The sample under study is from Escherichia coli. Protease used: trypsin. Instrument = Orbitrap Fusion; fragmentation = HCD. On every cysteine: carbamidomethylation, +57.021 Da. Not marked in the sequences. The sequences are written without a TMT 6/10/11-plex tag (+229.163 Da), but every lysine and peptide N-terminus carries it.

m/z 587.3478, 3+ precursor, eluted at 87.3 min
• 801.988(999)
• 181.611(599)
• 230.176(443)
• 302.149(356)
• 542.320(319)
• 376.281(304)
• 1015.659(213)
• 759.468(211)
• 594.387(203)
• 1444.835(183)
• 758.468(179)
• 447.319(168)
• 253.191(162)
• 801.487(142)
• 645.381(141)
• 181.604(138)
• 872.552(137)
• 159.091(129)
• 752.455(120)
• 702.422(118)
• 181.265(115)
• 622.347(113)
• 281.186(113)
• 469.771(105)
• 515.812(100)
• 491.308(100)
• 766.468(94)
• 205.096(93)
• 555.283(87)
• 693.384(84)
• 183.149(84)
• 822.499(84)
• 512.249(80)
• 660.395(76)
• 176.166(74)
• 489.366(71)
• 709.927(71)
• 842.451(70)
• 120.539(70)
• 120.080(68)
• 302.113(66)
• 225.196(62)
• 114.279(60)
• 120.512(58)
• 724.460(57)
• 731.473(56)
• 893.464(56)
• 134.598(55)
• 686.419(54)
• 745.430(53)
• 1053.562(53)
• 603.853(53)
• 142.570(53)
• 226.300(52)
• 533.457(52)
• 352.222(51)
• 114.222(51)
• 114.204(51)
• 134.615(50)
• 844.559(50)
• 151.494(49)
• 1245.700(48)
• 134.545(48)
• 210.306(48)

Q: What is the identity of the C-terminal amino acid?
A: Lysine, K.

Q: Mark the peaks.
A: 376.28 -> y1 +K, 447.32 -> y2 +A, 594.39 -> y3 +F, 822.50 -> y5 +DI, 542.32 -> b3 +SPQ, 752.46 -> b5 +PL, 1053.56 -> b7 +WD, 622.35 -> b4-NH3, 724.46 -> a5, 120.08 -> imm F, 159.09 -> imm W

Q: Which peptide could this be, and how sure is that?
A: SPQPLWDIFAK
Assignment confidence: 99%

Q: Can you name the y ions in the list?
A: y1, y2, y3 and y5.